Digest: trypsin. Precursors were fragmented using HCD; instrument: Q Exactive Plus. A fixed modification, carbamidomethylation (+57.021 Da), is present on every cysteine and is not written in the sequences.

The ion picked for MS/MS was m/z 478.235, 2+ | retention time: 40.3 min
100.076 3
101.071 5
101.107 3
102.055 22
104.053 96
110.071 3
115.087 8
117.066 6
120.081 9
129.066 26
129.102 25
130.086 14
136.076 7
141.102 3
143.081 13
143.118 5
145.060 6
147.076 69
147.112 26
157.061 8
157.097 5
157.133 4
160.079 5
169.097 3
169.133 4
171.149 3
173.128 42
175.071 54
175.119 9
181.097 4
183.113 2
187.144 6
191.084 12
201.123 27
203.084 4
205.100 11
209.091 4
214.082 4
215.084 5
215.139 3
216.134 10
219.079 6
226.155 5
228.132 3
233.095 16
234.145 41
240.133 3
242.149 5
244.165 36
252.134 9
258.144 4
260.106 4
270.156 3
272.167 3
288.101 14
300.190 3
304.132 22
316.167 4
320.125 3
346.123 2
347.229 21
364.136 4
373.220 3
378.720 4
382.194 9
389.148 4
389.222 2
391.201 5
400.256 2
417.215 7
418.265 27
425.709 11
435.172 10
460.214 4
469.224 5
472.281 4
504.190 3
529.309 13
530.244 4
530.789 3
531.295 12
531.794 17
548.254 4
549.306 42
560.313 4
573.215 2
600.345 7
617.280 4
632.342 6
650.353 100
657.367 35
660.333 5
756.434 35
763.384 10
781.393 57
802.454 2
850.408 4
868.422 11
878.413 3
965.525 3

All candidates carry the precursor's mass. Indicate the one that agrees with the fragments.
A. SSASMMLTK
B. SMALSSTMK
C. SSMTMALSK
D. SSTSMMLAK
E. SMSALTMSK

C, SSMTMALSK.

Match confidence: near certain
Ion assignments: y6 (650.353), M immonium (104.053), a2 (147.076), y7 (781.393), b2 (175.071), y5 (549.306), y2 (234.145), y4 (418.265), y4-NH3^2+ (201.123), y1 (147.112), y1-H2O (129.102), int TMA (304.132), y3 (347.229), int MT (233.095), b3-H2O (288.101), y1-NH3 (130.086), y5-H2O (531.295), int SM-CO (191.084), int MT-CO (205.100), y8 (868.422), y8-H2O^2+ (425.709), y7-H2O (763.384), y2-H2O (216.134), int MTMA (435.172), y7-H2O^2+ (382.194), b2-H2O (157.061), int TMAL (417.215), int SM (219.079), y6-H2O (632.342), p-H2O^2+ (469.224), int MT-H2O (215.084), y7^2+ (391.201), int MTM (364.136), int MA (203.084), b4-H2O (389.148), y8-H2O (850.408), int MAL (316.167), int SMT (320.125), K immonium (101.107), y4-H2O (400.256), int MTM-H2O (346.123)
Likely co-fragmented peptide: SIVGAGVTPR (2+), giving y1 (175.119), b3 (300.190), y3 (373.220), y5 (529.309), y6 (600.345), y7 (657.367), y8 (756.434)